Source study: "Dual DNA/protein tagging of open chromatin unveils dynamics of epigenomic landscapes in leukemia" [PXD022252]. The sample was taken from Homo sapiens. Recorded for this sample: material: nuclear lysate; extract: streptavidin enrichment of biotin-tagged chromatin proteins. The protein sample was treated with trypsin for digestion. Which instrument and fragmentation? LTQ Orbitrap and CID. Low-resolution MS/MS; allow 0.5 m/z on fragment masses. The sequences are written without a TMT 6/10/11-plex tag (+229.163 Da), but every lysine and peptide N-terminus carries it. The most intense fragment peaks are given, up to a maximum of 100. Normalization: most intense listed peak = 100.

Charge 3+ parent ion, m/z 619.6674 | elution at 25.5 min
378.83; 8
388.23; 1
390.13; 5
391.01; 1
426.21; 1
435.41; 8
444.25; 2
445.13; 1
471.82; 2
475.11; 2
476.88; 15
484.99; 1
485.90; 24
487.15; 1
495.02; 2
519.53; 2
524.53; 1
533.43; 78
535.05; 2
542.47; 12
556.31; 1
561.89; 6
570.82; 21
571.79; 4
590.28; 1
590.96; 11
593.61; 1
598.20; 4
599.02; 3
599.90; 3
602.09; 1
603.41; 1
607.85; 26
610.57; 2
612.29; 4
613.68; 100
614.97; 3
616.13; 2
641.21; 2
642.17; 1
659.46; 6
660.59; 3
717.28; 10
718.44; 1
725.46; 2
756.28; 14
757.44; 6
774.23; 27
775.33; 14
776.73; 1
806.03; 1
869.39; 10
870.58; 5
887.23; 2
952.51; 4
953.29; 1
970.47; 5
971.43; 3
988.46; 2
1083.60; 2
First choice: ASSPSPLTIGTPESQR, 99%
Modifications: only the fixed ones
Molecular formula: C76[13C]4H134N21[15N]O28
Monoisotopic mass: 1855.9842 Da
Precursor mass error: -2.1 ppm
Matched intensity: 80%
Backbone bonds with an ion: 6 of 15
Source protein: mRNA-decapping enzyme 1A (DCP1A, Q9NPI6)
Position in protein: 521-536
Organism: Homo sapiens
Observed mass: 1855.980 Da
Annotated peaks: 378.83 (b6++ or y7-H2O++) | 390.13 (y3) | 391.01 (y3 isotope) | 444.25 (y8++) | 476.88 (b8-H2O++) | 485.90 (b8++ or y9-H2O++) | 533.43 (b9-H2O++) | 542.47 (b9++ or y10-H2O++) | 561.89 (b10-H2O++) | 570.82 (b10++) | 590.96 (y11-H2O++) | 598.20 (y5-H2O) | 599.90 (y11++) | 612.29 (b11-H2O++) | 613.68 (precursor-H2O+++) | 717.28 (y6) | 718.44 (y6 isotope) | 725.46 (b13-H2O++) | 756.28 (b6 or y7-H2O) | 774.23 (y7) | 775.33 (y7 isotope) | 869.39 (b7) | 870.58 (b7 isotope) | 952.51 (b8-H2O) | 970.47 (b8) | 988.46 (y9) | 1083.60 (b9)